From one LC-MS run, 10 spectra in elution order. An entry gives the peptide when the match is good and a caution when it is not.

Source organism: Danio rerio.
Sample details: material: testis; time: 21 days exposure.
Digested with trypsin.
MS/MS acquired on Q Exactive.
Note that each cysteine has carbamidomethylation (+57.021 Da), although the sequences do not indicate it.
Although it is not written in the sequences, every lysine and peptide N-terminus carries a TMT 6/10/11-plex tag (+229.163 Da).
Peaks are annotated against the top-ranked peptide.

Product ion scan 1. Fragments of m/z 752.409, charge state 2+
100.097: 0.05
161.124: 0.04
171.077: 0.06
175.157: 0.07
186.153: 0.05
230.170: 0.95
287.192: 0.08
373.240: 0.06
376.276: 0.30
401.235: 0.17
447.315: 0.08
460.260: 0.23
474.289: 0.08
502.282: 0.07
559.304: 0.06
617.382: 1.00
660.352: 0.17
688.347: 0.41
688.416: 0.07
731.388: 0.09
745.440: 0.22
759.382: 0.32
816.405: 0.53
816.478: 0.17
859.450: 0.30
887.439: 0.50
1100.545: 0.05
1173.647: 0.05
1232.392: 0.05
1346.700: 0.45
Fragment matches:
y4 617.382
tag ion 230.170
b7 816.405
b8 887.439
b5 688.347
b6 759.382
a8 859.450
y1 376.276
y6 745.440
b2 401.235
a5 660.352
y7 816.478
a6 731.388
b1 287.192
a3 474.289
y2 447.315
y5 688.416
b3 502.282
b4 559.304
a2 373.240
internal P(ox)G 171.077
Call: GNTGEAGAP(ox)GAK
How sure: medium, 75%
Other possibilities: none of these (very low, 25%)

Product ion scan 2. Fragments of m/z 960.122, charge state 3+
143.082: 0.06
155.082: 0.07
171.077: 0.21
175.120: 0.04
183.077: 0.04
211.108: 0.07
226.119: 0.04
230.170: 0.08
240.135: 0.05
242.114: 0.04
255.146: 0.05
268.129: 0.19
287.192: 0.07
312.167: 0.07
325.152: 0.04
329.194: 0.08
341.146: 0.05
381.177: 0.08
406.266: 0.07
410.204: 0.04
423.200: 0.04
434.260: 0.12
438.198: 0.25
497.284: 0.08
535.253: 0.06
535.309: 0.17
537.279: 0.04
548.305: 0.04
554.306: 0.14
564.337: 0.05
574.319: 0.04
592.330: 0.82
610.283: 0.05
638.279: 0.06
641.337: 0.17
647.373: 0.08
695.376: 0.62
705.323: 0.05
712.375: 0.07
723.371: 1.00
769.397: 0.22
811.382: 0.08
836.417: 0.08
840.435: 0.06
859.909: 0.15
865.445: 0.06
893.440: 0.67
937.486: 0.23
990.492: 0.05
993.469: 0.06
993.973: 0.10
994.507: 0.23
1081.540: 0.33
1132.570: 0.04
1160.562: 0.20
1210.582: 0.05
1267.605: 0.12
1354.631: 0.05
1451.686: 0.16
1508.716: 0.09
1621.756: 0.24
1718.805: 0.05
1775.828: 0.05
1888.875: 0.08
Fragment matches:
b5 723.371
b4 592.330
b7 893.440
a5 695.376
y13 1081.540
internal P(ox)GPP(ox)G 438.198
y19 1621.756
y12 994.507
y11 937.486
y9 769.397
internal P(ox)G 171.077
b10 1160.562
internal P(ox)GP 268.129
b3 535.309
y7 641.337
y17 1451.686
y20²⁺ 859.909
y6 554.306
b2 434.260
y15 1267.605
y23²⁺ M+1 993.973
y18 1508.716
y19²⁺ 811.382
y5 497.284
internal P(ox)GPP(ox) 381.177
tag ion 230.170
b6 836.417
y3 329.194
y22 1888.875
y3-NH3 312.167
y8 712.375
internal GP 155.082
a2 406.266
internal PP(ox) 211.108
b1 287.192
a7 865.445
y10 840.435
internal P(ox)GPP(ox)GP 535.253
y23²⁺ 993.469
internal P(ox)G-CO 143.082
a4 564.337
y2-NH3 255.146
y21 1775.828
y14 1210.582
y16 1354.631
y20 1718.805
b8 990.492
a10 1132.570
internal GPP(ox)G 325.152
b4-H2O 574.319
internal GPA 226.119
internal GPS 242.114
y6-NH3 537.279
y1 175.120
Call: GFTGMP(ox)GPP(ox)GPP(ox)GPSGESGPAGASGPAGPR
How sure: fairly high, 90%

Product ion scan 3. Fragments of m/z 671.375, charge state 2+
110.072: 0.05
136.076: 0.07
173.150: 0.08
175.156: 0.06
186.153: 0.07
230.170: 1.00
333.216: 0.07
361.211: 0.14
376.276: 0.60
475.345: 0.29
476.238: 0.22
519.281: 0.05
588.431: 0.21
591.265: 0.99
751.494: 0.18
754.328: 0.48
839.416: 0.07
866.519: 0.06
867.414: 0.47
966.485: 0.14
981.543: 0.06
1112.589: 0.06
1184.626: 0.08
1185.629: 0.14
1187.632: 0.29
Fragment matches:
tag ion 230.170
b3 591.265
y1 376.276
b4 754.328
b5 867.414
y2 475.345
b2 476.238
y3 588.431
y4 751.494
b6 966.485
b1 361.211
immonium Y 136.076
a5 839.416
a1 333.216
y5 866.519
y6 981.543
Call: MDDYLVK
How sure: high, 99%

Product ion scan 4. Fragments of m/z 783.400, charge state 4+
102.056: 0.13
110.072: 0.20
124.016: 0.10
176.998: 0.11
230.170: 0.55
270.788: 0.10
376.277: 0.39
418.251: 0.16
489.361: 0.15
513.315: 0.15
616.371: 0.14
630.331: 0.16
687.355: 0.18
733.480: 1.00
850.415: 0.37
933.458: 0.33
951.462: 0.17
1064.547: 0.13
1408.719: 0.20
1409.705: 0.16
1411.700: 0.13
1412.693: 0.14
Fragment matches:
y4 733.480
tag ion 230.170
y1 376.277
b6 850.415
b7-H2O 933.458
immonium H 110.072
b5 687.355
b7 951.462
b2 418.251
b4 630.331
y2 489.361
b8 1064.547
immonium E 102.056
Call: STPN(deam)GYTLDEAIQTGVDNPGHPFIK
How sure: fairly high, 90%

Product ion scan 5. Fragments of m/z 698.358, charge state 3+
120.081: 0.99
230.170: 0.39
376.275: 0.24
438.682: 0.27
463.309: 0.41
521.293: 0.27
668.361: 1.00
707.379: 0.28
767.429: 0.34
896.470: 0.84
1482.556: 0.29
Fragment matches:
b4 668.361
immonium F 120.081
b6 896.470
y2 463.309
tag ion 230.170
b5 767.429
y4 707.379
b3 521.293
y1 376.275
Call: GYAFVEFENVEDSK at M+1
How sure: high, 99%

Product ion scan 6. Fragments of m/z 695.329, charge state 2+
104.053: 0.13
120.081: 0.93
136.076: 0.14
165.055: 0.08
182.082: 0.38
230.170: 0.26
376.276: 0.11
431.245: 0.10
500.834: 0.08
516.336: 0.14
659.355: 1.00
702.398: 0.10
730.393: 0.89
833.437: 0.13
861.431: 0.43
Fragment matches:
b4 659.355
immonium F 120.081
b5 730.393
b6 861.431
y1 182.082
tag ion 230.170
immonium Y 136.076
a3 516.336
a6 833.437
immonium M 104.053
a5 702.398
b2 431.245
Call: SNIDAMFEAY
How sure: high, 99%

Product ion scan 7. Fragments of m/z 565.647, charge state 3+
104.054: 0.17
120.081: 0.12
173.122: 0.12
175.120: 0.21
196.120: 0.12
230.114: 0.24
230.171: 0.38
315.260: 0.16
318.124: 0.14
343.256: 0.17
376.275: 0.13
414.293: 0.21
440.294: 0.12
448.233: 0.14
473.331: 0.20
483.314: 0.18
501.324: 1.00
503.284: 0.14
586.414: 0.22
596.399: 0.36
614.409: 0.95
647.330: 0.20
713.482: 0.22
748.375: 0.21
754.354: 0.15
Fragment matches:
b3 501.324
b4 614.409
tag ion 230.171
b4-H2O 596.399
internal TQ 230.114
b5 713.482
a4 586.414
y6 748.375
b2 414.293
y1 175.120
a3 473.331
y5 647.330
b3-H2O 483.314
immonium M 104.054
b1 343.256
a1 315.260
y3 448.233
y2-NH3 318.124
Call: LASLVTMTQALCR at M+2
How sure: high, 99%

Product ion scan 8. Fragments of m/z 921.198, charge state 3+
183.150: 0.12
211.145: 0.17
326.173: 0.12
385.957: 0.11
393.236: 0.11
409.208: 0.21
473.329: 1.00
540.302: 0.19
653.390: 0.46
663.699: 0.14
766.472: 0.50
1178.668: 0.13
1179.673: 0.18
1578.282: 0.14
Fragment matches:
y2 473.329
b4 766.472
b3 653.390
b2 540.302
b8 M+1 1179.673
internal LP 211.145
b8 1178.668
internal LP-CO 183.150
internal LPD 326.173
b1 393.236
Call: YFILPDSLPLDTLLVDIEPK at M+2
How sure: fairly high, 90%

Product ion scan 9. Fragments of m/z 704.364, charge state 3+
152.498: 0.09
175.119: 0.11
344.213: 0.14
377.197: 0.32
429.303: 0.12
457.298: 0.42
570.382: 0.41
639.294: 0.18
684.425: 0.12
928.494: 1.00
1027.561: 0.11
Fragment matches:
b6 928.494
b2 457.298
b3 570.382
y3 377.197
y5 639.294
b1 344.213
a2 429.303
b4 684.425
y1 175.119
b7 1027.561
Call: NLINEDVMSLLFDMAR at M+1
How sure: high, 99%

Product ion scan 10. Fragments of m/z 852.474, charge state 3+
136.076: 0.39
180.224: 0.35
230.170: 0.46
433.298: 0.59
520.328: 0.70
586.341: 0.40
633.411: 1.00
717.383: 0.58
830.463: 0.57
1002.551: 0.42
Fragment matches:
y4 633.411
y3 520.328
y2 433.298
b4 717.383
b5 830.463
tag ion 230.170
b7 1002.551
b3 586.341
immonium Y 136.076
Call: VQEMLATVLSYIEDVLSGK at M+2
How sure: fairly high, 90%